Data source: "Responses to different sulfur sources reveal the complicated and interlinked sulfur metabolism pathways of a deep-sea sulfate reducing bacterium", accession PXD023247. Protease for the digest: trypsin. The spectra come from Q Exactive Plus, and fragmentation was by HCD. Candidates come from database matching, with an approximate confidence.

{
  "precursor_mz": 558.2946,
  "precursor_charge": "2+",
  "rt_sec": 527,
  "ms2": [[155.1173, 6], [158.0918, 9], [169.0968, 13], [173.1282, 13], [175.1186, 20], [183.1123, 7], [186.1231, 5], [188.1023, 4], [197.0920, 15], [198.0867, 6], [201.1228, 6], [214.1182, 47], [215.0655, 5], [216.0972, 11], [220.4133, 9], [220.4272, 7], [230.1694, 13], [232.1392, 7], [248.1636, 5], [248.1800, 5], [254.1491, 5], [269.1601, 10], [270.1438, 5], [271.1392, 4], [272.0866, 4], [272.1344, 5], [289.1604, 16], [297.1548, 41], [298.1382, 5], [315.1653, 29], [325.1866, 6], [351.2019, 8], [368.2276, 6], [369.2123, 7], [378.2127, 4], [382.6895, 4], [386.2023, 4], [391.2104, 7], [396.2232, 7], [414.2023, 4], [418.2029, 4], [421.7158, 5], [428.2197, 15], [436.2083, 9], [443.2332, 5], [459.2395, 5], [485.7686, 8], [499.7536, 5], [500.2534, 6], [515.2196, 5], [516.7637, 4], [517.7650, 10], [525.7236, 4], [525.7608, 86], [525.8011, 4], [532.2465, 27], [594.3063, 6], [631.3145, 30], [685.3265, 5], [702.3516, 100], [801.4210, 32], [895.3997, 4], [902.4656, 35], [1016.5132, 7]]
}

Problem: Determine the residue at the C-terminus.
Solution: Arginine (R)

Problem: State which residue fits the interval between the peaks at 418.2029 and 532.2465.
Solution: The observed gap, 114.0436, agrees with the residue mass of asparagine (N), 114.0429.

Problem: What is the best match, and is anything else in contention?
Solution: VNTVAVNENR - 0.99

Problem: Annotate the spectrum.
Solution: y1-NH3+ (158.0918), int. TV-CO (173.1282), y1+ (175.1186), int. TV-H2O (183.1123), a2+ (186.1231), int. NT-CO (188.1023), b2-NH3+ (197.0920), int. NT-H2O (198.0867), int. TV (201.1228), b2+ (214.1182), int. NT (216.0972), y2-NH3+ (272.1344), y2+ (289.1604), b3-H2O+ (297.1548), b3-NH3+ (298.1382), b3+ (315.1653), int. NTVA (386.2023), b4-H2O+ (396.2232), y3+ (418.2029), y9-H2O++ (499.7536), y9-H2O++ M+1 (500.2534), y4-NH3+ (515.2196), y4+ (532.2465), y5+ (631.3145), y6-NH3+ (685.3265), y6+ (702.3516), y7+ (801.4210), y8+ (902.4656), y9+ (1016.5132)